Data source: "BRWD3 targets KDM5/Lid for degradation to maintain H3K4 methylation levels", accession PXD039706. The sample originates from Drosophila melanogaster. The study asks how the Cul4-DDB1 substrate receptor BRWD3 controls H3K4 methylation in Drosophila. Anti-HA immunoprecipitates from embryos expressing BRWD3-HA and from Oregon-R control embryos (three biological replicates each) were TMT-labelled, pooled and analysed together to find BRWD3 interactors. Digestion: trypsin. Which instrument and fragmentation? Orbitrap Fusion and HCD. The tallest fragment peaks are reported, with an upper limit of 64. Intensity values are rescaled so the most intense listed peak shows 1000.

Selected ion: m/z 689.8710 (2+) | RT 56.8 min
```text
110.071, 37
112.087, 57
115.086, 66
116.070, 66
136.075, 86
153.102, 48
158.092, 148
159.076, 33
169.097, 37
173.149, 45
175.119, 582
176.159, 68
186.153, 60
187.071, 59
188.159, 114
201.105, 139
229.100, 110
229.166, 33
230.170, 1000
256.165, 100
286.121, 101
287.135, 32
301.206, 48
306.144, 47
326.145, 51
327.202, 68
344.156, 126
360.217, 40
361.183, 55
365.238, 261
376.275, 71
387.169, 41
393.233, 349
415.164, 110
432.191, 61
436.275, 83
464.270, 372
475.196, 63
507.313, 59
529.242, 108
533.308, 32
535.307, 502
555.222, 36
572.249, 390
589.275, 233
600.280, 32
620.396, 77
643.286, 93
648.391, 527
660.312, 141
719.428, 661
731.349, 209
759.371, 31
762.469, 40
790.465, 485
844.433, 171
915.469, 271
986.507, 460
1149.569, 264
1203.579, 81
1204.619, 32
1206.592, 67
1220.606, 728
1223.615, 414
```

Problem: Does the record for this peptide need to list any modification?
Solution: Affirmative: a TMT 6/10/11-plex tag on the N-terminus.

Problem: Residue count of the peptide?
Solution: Its length is 11 residues.

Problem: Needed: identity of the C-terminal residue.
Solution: R, arginine.

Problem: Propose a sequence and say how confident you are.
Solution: [TMT6plex]-YAALAAPMGER
Confidence: confident
Not ruled out: none close

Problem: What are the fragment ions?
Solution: 175.119 y(1)+, 361.183 y(3)+, 589.275 y(5)+, 660.312 y(6)+, 731.349 y(7)+, 844.433 y(8)+, 915.469 y(9)+, 986.507 y(10)+, 393.233 b(1)+, 464.270 b(2)+, 535.307 b(3)+, 648.391 b(4)+, 719.428 b(5)+, 790.465 b(6)+, 1204.619 b(10)+, 158.092 y(1)-NH3+, 287.135 y(2)-NH3+, 344.156 y(3)-NH3+, 475.196 y(4)-NH3+, 572.249 y(5)-NH3+, 643.286 y(6)-NH3+, 365.238 a(1)+, 436.275 a(2)+, 507.313 a(3)+, 620.396 a(4)+, 762.469 a(6)+, 159.076 internal GE-CO, 169.097 internal AP, 187.071 internal GE, 201.105 internal PM-CO, 229.100 internal PM, 256.165 internal AAL, 286.121 internal PMG, 327.202 internal AALA, 415.164 internal PMGE, 112.087 Imm-R-NH3, 136.075 Imm-Y, 230.170 cleaved tag

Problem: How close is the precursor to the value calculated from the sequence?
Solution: The calculated value is m/z 689.8712, and the resulting error is -0.2 ppm.